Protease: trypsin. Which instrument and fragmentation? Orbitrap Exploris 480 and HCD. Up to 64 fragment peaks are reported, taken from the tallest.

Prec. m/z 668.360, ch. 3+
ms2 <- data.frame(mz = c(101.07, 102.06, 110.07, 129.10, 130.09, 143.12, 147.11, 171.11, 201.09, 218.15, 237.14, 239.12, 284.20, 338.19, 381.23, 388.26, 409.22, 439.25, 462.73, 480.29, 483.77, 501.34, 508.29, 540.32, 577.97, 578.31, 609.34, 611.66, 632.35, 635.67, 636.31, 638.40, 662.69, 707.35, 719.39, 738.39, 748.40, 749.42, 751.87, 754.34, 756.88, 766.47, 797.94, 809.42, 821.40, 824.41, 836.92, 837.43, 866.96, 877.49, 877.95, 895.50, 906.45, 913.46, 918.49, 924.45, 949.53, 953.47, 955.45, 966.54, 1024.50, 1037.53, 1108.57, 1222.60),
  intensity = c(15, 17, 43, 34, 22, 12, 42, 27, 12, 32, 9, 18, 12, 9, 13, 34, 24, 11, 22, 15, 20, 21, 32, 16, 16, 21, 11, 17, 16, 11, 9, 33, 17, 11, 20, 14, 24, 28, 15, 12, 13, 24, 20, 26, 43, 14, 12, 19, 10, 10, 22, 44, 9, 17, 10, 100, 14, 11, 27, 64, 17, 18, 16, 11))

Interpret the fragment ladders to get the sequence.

Neutral mass 2002.058 Da (precursor m/z 668.360, 3+).

We read the y series from the C-terminus, starting from water plus a proton (19.018):
y1 147.11: +128.09 = K
y2 218.15: +71.04 = A
y4 388.26: +170.11 = tentatively A + V, or G + L/I, order unknown
y5 501.34: +113.08 = L/I
y6 638.40: +137.06 = H
y7 766.47: +128.07 = Q
y8 895.50: +129.03 = E
y9 966.54: +71.04 = A
Interval from the last y ion to the full peptide (MH+): 1036.53 = a stretch that the mass alone does not identify

Here is the b series, read from the N-terminus and starting from a proton (1.007):
b2 171.11: +170.10 = tentatively A + V, or G + L/I, order unknown
b4 409.22: +238.11 = tentatively H + T, order unknown
b5 508.29: +99.07 = V
b6 609.34: +101.05 = T
b7 738.39: +129.05 = E
b8 809.42: +71.03 = A
b9 924.45: +115.03 = D
b10 1037.53: +113.08 = L/I
b11 1108.57: +71.04 = A

These singly charged ions give only part of the sequence: {170.10}{238.11}VTEADLAEQHL{170.11}AK. Mass does not tell L from I, so L stands for either.

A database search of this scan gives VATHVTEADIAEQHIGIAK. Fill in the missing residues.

- VA: calculated 170.106, observed 170.10
- TH: calculated 238.107, observed 238.11
- GI: calculated 170.106, observed 170.11
Total: 2002.048 Da calculated, 2002.058 Da from the precursor.

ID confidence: firm, 99%
Peak annotations:
y1	147.11
y2	218.15
y4	388.26
y5	501.34
y6	638.40
y7	766.47
y8	895.50
y9	966.54
y9^2	483.77
y10^2	540.32
y14^2	748.40
y15^2	797.94
y16^3	577.97
y17^3	611.66
b2	171.11
b4	409.22
b5	508.29
b6	609.34
b7	738.39
b8	809.42
b9	924.45
b9^2	462.73
b10	1037.53
b11	1108.57
b14^2	751.87
b16^2	836.92
y1-H2O	129.10
y1-NH3	130.09
y8-H2O	877.49
y8-H2O^2	439.25
b9-H2O	906.45
a2	143.12
a4	381.23
a5	480.29
precursor-NH3^3	662.69
internal EA	201.09
internal HV	237.14
internal TH	239.12
internal IGI	284.20
Imm-Q	101.07
Imm-E	102.06
Imm-H	110.07
y16^3 13C	578.31